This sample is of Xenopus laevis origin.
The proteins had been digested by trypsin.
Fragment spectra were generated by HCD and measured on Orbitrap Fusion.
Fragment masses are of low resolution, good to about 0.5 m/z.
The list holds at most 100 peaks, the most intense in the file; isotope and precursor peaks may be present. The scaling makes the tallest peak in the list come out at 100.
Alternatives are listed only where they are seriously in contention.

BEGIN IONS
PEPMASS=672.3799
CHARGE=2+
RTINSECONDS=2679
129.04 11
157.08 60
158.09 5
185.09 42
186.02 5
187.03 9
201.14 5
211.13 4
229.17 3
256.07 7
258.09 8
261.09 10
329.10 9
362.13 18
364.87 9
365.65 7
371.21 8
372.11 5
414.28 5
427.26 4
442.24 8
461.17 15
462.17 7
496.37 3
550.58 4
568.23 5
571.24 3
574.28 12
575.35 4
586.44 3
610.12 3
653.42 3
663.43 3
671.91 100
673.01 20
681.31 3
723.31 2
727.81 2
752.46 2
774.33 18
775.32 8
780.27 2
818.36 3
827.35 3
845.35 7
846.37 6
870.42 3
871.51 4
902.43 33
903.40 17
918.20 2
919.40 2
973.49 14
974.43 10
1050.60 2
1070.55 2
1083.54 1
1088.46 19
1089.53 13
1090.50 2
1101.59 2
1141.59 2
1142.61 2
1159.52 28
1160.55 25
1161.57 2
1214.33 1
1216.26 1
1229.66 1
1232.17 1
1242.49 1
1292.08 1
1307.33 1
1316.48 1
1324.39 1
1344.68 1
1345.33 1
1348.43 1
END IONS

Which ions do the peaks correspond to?
y3 +GGK 261.09 | y4 +T 362.13 | y5 +V 461.17 | y6 +I 574.28 | y8 +TV 774.33 | y9 +A 845.35 | y10 +G 902.43 | y11 +A 973.49 | y12 +D 1088.46 | y13 +A 1159.52 | b2 +AI 185.09 | b3 +A 256.07 | b4 +D 371.21 | b5 +A 442.24 | b12 1083.54 | y1-H2O 129.04 | y2-NH3 187.03 | y9-H2O 827.35 | y12-H2O 1070.55 | y13-H2O 1141.59 | y13-H2O++ 571.24 | b9-H2O 752.46 | a2 157.08 | parent-H2O++ 663.43 | y6 M+1 575.35 | y8 M+1 775.32 | y10 M+1 903.40 | y11 M+1 974.43 | y12 M+1 1089.53 | y13 M+1 1160.55

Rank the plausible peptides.
  AIADAGATVIVTGGK | 99%

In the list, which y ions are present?
y3, y4, y5, y6, y8, y9, y10, y11, y12 and y13.

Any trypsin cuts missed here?
It has none.